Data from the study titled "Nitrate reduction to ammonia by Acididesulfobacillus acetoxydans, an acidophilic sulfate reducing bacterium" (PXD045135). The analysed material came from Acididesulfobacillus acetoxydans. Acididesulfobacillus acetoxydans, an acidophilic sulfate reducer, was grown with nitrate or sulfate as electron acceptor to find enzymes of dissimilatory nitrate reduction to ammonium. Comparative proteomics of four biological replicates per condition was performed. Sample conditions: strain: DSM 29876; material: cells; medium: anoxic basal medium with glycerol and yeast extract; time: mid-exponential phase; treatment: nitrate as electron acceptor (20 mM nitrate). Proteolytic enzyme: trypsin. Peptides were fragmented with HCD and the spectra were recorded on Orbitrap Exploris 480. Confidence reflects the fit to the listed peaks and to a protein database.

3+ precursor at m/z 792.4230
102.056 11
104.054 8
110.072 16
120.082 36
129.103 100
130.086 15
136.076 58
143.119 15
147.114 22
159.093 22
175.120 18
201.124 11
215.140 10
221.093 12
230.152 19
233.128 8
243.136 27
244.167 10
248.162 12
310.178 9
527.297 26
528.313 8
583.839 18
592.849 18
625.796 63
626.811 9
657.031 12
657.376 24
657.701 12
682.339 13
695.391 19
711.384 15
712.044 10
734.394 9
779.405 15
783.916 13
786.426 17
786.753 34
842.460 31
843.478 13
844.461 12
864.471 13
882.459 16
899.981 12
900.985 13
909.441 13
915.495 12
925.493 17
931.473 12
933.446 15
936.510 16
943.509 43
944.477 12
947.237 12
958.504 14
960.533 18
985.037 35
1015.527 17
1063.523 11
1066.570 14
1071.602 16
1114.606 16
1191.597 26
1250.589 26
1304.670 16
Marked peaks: 147.114: y1 +K; 248.162: y2 +T; 1191.597: y10; 1304.670: y11 +I; 1066.570: y19^2; 711.384: y19^3; 527.297: b5; 695.391: b7 +PA; 842.460: b8 +F; 943.509: b9 +T; 1071.602: b10 +K; 592.849: b11^2 +I; 657.376: b12^2 +E; 899.981: b16^2; 129.103: y1-H2O; 130.086: y1-NH3; 230.152: y2-H2O; 925.493: b9-H2O; 583.839: b11-H2O^2; 786.426: precursor-H2O^3; 786.753: precursor-NH3^3; 102.056: imm(E); 120.082: imm(F)
Assignment: SRPSVPAFTKIEQDIETEVTK
How sure: almost certain, 99%
Mods: none
Elemental formula: C104H171N27O36
Calculated monoisotopic mass: 2374.2380 Da
Error: +3.9 ppm
Explained intensity: 45%
Bond coverage: 11 of 20
Source protein: Bacterial extracellular solute-binding protein (DEACI_0042, A0A8S0WR61)
Species: Acididesulfobacillus acetoxydans
Observed mass: 2374.247 Da
Stretches of unproven order: S1-R2, P3-V5, P6-A7, Q13-E16, T17-V19